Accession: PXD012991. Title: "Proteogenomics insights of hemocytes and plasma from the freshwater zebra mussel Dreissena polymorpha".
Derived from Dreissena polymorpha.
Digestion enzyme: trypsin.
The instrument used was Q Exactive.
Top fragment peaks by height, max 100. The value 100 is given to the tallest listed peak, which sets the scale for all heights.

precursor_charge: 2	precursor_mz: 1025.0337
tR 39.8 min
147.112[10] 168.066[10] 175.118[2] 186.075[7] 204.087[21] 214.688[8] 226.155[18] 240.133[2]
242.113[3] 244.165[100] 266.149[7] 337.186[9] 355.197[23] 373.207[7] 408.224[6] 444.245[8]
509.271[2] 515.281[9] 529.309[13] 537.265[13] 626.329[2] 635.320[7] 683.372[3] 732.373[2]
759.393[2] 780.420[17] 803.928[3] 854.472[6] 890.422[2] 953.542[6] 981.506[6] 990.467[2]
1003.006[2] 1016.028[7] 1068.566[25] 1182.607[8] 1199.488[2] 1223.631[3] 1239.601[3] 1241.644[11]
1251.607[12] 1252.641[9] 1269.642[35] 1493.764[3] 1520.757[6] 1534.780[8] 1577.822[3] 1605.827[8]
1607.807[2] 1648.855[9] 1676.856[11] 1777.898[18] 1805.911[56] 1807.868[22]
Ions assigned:
y2	244.165
b18	1805.911
b12	1269.642
b10	1068.566
b4-18	355.197
a18	1777.898
y2-18	226.155
y8	780.420
b5	529.309
internal PPAAAE	537.265
b17	1676.856
a12	1241.644
y1	147.112
y5	515.281
internal PPAA	337.186
a17	1648.855
b11	1182.607
b16	1605.827
b15	1534.780
y4	444.245
internal PPA	266.149
prec-18(2+)	1016.028
b12(2+)	635.320
b4	373.207
y10	981.506
b8	854.472
internal PPAAA	408.224
y15	1520.757
b9	953.542
a16	1577.822
y7	683.372
b3-18	242.113
b14(2+)	732.373
internal PAA	240.133
Proposed sequence: GTTLRPVEVDNSPPAAAEPK
Probability: 99%
Modifications: none
Calculated monoisotopic mass: 2048.0538 Da
Explained intensity: 80%
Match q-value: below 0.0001
Protein match: Neural Wiskott-Aldrich syndrome protein (DPMN_016775, A0A9D4S7H5)
Protein's organism: Dreissena polymorpha
Order taken from the database: G1-L4, P6-E8